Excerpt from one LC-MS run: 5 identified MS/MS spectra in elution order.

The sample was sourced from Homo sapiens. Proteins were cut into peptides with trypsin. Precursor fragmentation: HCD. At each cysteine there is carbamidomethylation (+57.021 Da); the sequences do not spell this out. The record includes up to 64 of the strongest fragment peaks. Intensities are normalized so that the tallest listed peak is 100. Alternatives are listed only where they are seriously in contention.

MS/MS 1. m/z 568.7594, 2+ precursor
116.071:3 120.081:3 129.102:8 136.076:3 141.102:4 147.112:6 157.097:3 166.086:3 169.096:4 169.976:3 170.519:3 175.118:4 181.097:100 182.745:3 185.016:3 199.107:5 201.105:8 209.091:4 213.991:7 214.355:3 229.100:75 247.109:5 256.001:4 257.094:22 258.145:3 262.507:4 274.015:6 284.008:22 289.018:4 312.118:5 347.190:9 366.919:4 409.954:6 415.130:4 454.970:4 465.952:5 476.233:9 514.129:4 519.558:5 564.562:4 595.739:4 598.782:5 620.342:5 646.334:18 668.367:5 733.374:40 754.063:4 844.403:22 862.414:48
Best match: [Acetyl]-TMESGLEAEK - 0.99
PTMs: acetylation on the N-terminus; Share of listed intensity explained: 36%; Protein match: Ras association domain-containing protein 8 (RASSF8, Q8NHQ8); Location: 267-276; Species: Homo sapiens; Measured neutral mass: 1135.504 Da; Order taken from the database: T1-M2, G5-L6, A8-E9
Explained peaks:
147.112 → y1 +K
347.190 → y3 +AE
476.233 → y4 +E
646.334 → y6 +GL
733.374 → y7 +S
862.414 → y8 +E
129.102 → y1-H2O
258.145 → y2-H2O
844.403 → y8-H2O
257.094 → b2-H2O
116.071 → a1
247.109 → a2

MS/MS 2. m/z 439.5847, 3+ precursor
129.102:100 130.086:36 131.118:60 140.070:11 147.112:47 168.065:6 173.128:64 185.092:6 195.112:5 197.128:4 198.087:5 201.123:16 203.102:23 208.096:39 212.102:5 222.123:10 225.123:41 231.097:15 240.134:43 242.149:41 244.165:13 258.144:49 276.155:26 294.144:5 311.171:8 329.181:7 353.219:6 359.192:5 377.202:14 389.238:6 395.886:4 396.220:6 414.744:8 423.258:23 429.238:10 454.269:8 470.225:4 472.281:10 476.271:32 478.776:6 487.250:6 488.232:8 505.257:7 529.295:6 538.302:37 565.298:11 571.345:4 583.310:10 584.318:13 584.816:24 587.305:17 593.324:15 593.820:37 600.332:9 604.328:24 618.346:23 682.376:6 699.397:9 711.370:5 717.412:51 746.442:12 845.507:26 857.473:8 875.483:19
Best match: LQTEKLQSIEK - 0.99
PTMs: none; Share of listed intensity explained: 66%; Protein match: Ras association domain-containing protein 8 (RASSF8, Q8NHQ8); Location: 172-182; Species: Homo sapiens; Measured neutral mass: 1315.732 Da; Order taken from the database: L1-Q2, T3-E4
Explained peaks:
147.112 → y1 +K
276.155 → y2 +E
389.238 → y3 +I
476.271 → y4 +S
604.328 → y5 +Q
717.412 → y6 +L
845.507 → y7 +K
423.258 → y7²⁺
538.302 → y9²⁺ +TE
242.149 → b2 +LQ
600.332 → b5 +TEK
129.102 → y1-H2O
130.086 → y1-NH3
258.144 → y2-H2O
587.305 → y5-NH3
699.397 → y6-H2O
414.744 → y7-NH3²⁺
478.776 → y8-H2O²⁺
529.295 → y9-H2O²⁺
593.324 → y10-H2O²⁺
593.820 → y10-NH3²⁺
225.123 → b2-NH3
583.310 → b5-NH3
173.128 → int. SI-CO
201.123 → int. SI
203.102 → int. TE-CO
231.097 → int. TE
311.171 → int. LQS-H2O
329.181 → int. LQS
359.192 → int. TEK
487.250 → int. QTEK

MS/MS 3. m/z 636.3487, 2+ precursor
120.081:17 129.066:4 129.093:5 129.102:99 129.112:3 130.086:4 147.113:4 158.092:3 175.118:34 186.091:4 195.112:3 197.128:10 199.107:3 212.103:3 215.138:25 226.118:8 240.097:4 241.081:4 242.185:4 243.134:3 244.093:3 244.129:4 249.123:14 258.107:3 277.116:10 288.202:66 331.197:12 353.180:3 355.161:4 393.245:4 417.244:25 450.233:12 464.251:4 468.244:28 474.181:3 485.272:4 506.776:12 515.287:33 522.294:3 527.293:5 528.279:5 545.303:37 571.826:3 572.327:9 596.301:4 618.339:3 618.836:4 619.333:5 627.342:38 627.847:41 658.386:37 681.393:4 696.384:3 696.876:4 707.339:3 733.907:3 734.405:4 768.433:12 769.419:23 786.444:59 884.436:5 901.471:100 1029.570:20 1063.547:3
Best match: Q[Deamidated]LKDQLQEIR - 0.99
PTMs: deamidation on Q1; Share of listed intensity explained: 69%; Protein match: Ras association domain-containing protein 8 (RASSF8, Q8NHQ8); Location: 239-248; Species: Homo sapiens; Measured neutral mass: 1270.683 Da; Order taken from the database: none
Explained peaks:
175.118 → y1 +R
288.202 → y2 +I
417.244 → y3 +E
545.303 → y4 +Q
658.386 → y5 +L
786.444 → y6 +Q
901.471 → y7 +D
1029.570 → y8 +K
515.287 → y8²⁺
571.826 → y9²⁺ +L
243.134 → b2 +Q[Deamidated]L
158.092 → y1-NH3
527.293 → y4-H2O
528.279 → y4-NH3
768.433 → y6-H2O
769.419 → y6-NH3
506.776 → y8-NH3²⁺
468.244 → b4-H2O
596.301 → b5-H2O
215.138 → a2
627.342 → precursor-H2O²⁺
240.097 → int. QE-H2O
242.185 → int. LK
244.093 → int. DQ
244.129 → int. KD
258.107 → int. QE
485.272 → int. LKDQ
129.112 → Imm-R
627.847 → precursor-H2O²⁺ M+1

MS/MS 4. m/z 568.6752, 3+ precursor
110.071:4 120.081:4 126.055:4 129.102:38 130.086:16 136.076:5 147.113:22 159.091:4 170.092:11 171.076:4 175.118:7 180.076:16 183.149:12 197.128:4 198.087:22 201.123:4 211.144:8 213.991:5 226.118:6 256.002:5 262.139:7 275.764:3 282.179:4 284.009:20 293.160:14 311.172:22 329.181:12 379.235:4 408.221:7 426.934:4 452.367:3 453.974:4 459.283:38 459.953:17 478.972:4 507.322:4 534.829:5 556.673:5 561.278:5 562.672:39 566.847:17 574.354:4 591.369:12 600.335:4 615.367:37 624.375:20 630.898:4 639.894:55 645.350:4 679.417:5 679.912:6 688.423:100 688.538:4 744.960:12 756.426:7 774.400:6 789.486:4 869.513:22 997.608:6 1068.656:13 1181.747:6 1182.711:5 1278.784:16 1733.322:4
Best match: QSLPPLAKLRPQIDK - 0.99
PTMs: none; Share of listed intensity explained: 67%; Protein match: Ras association domain-containing protein 8 (RASSF8, Q8NHQ8); Location: 104-118; Species: Homo sapiens; Measured neutral mass: 1703.004 Da; Order taken from the database: Q1-S2, P11-I13
Explained peaks:
147.113 → y1 +K
262.139 → y2 +D
600.335 → y5 +PQI
756.426 → y6 +R
869.513 → y7 +L
997.608 → y8 +K
1068.656 → y9 +A
534.829 → y9²⁺
1181.747 → y10 +L
591.369 → y10²⁺
1278.784 → y11 +P
639.894 → y11²⁺
688.423 → y12²⁺ +P
459.283 → y12³⁺
744.960 → y13²⁺ +L
329.181 → b3 +QSL
129.102 → y1-H2O
130.086 → y1-NH3
630.898 → y11-H2O²⁺
679.417 → y12-H2O²⁺
679.912 → y12-NH3²⁺
198.087 → b2-H2O
311.172 → b3-H2O
408.221 → b4-H2O
562.672 → precursor-H2O³⁺
183.149 → int. LP-CO
201.123 → int. SL
211.144 → int. LP
226.118 → int. PQ
282.179 → int. PLA
379.235 → int. PPLA

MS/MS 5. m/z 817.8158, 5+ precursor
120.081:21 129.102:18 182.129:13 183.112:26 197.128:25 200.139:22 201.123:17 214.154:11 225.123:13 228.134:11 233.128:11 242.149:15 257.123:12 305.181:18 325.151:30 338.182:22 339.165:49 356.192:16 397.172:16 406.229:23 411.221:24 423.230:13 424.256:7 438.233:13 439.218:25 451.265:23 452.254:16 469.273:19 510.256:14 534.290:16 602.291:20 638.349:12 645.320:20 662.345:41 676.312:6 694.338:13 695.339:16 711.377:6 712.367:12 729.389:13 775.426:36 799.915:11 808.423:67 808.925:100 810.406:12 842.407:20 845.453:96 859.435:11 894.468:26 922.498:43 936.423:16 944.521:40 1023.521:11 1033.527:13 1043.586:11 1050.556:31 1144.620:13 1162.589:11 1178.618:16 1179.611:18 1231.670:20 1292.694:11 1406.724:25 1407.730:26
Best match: QINLPYFGQTNQPPSDIKPDGSSQQLSTVVPSMGTKPK - 0.90
PTMs: none; Share of listed intensity explained: 43%; Protein match: Apoptosis-stimulating of p53 protein 2 (TP53BP2, Q13625); Location: 508-545; Species: Homo sapiens; Measured neutral mass: 4084.043 Da; Order taken from the database: Q1-I2, P5-Y6, F7-T10, N11-Q12, P13-S23, Q24-L26, P31-K38
Explained peaks:
845.453 → y8
423.230 → y8²⁺
944.521 → y9 +V
1043.586 → y10 +V
1144.620 → y11 +T
1231.670 → y12 +S
411.221 → y12³⁺
534.290 → y15³⁺ +QQL
894.468 → y26³⁺
242.149 → b2 +QI
356.192 → b3 +N
469.273 → b4 +L
729.389 → b6 +PY
1162.589 → b10
129.102 → y1-H2O
225.123 → b2-NH3
338.182 → b3-H2O
339.165 → b3-NH3
451.265 → b4-H2O
452.254 → b4-NH3
711.377 → b6-H2O
712.367 → b6-NH3
859.435 → b7-NH3
214.154 → a2
397.172 → int. PPSD
510.256 → int. PPSDI
602.291 → int. PSMGTK
638.349 → int. PPSDIK
120.081 → Imm-F